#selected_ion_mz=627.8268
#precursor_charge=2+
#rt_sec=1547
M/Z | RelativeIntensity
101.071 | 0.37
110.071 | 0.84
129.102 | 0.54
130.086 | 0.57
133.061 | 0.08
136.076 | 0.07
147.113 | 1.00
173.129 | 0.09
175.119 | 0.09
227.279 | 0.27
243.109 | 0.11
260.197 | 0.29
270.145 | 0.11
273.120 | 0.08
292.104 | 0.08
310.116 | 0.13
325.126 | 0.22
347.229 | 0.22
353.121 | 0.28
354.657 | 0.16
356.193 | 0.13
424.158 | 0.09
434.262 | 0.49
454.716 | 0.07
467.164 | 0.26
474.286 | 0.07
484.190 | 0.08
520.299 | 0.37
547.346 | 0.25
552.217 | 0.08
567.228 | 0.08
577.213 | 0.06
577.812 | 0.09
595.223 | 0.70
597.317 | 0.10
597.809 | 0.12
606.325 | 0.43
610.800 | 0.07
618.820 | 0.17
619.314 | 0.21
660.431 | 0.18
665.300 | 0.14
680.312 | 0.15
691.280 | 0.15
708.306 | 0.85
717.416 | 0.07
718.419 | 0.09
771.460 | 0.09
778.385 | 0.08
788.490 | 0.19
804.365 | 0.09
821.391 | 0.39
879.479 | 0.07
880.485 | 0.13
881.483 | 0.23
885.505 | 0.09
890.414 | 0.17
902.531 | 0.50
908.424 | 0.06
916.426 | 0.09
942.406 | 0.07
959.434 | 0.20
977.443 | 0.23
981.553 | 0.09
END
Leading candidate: (+43.01)-GDHNQLISSIK (90%)
Molecular formula: C52H87N17O19
Theoretical neutral mass: 1253.6364 Da
Mass error: +2.1 ppm
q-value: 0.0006
Neutral mass: 1253.639 Da
Assignments: 147.11 = y(1) | 260.20 = y(2) | 347.23 = y(3) | 434.26 = y(4) | 547.35 = y(5) | 660.43 = y(6) | 788.49 = y(7) | 902.53 = y(8) | 520.30 = y(9)²⁺ | 577.81 = y(10)²⁺ | 353.12 = b(3) | 467.16 = b(4) | 595.22 = b(5) | 708.31 = b(6) | 354.66 = b(6)²⁺ | 821.39 = b(7) | 908.42 = b(8) | 454.72 = b(8)²⁺ | 129.10 = y(1)-H2O | 130.09 = y(1)-NH3 | 771.46 = y(7)-NH3 | 885.51 = y(8)-NH3 | 577.21 = b(5)-H2O | 691.28 = b(6)-NH3 | 804.37 = b(7)-NH3 | 890.41 = b(8)-H2O | 977.44 = b(9)-H2O | 325.13 = a(3) | 567.23 = a(5) | 680.31 = a(6) | 618.82 = precursor-H2O²⁺ | 619.31 = precursor-NH3²⁺ | 243.11 = internal NQ | 356.19 = internal NQL | 101.07 = immonium Q | 110.07 = immonium H

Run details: Protease used: trypsin. MS/MS fragmentation: HCD.